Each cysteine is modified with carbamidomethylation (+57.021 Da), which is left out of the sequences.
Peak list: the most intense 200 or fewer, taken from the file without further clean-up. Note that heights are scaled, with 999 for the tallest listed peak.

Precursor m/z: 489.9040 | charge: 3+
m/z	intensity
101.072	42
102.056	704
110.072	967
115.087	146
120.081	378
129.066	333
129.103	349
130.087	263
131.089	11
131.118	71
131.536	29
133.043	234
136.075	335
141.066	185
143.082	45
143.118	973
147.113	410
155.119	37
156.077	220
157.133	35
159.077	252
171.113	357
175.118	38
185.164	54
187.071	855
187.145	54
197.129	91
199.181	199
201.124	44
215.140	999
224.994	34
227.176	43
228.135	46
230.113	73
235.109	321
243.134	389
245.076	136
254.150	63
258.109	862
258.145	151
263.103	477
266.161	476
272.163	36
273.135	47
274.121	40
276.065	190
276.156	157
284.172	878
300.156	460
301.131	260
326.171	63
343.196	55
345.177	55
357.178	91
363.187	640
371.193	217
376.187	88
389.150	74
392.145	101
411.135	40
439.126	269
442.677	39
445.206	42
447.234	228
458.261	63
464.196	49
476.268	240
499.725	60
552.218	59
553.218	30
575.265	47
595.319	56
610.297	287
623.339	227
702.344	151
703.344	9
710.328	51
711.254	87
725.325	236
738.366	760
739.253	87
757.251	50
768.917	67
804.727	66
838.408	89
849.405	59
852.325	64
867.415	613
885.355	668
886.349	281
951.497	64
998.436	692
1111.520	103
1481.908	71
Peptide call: VAGELLCDYYHK
Confidence in the match: almost certain, 99%
Mods: only the fixed ones
Formula: C66H98N16O20S
Cleavages seen: 10 of 11
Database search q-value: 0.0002
Protein: Threonine dehydrogenase (kbl, S6A928)
Observed mass: 1466.690 Da
Stretches of unproven order: V1-A2
Annotated peaks: imm E (102.056) | imm H (110.072) | y1-H2O (129.103) | y1-NH3 (130.087) | y1-NH3 isotope (131.089) | imm C(cam) (133.043) | imm Y (136.075) | a2 (143.118) | y1 (147.113) | b2 (171.113) | b3 (228.135) | AGE internal (258.109) | y2-H2O (266.161) | y2 (284.172) | GEL internal (300.156) | b4 (357.178) | AGEL internal (371.193) | LCD internal (389.150) | CDY internal (439.126) | y3 (447.234) | YYH internal (464.196) | y7(2+) (499.725) | y4 (610.297) | y5 (725.325) | y6 (885.355) | y7 (998.436) | y8 (1111.520)

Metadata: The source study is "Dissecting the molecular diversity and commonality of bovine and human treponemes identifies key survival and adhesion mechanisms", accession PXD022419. Recorded for this sample: organism: Treponema pedis; material: cell pellet. The protease here was trypsin. The instrument was Q Exactive.